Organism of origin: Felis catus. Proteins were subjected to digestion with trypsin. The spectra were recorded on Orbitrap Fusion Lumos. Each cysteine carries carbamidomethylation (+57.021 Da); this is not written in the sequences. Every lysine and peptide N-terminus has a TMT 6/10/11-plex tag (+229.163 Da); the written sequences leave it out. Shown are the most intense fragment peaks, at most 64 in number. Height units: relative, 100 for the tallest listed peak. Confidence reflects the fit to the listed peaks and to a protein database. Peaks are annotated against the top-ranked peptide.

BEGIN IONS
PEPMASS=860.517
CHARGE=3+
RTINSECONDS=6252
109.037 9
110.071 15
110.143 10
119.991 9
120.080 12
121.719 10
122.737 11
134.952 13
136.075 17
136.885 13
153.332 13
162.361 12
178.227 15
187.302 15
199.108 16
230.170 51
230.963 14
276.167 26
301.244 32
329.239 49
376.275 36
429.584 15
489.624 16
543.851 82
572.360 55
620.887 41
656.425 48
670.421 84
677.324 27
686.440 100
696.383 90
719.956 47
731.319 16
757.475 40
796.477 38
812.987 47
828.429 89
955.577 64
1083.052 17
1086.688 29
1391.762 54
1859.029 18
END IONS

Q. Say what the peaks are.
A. 199.108 internal PT; 230.170 tag ion; 376.275 y(1); 543.851 b(6)^2; 572.360 b(7)^2; 620.887 b(8)^2; 670.421 b(9)^2; 686.440 y(4); 719.956 b(10)^2; 757.475 y(5); 812.987 b(12)^2; 955.577 y(7); 1086.688 b(6)

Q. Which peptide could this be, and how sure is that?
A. KTLLGDGPVVADPTAPNVK (99%)

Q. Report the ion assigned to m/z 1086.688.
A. m/z 1086.688 corresponds to b(6), i.e. the first 6 residues (KTLLGD), charge 1+.

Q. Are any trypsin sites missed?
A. Uncut after K1; total 1.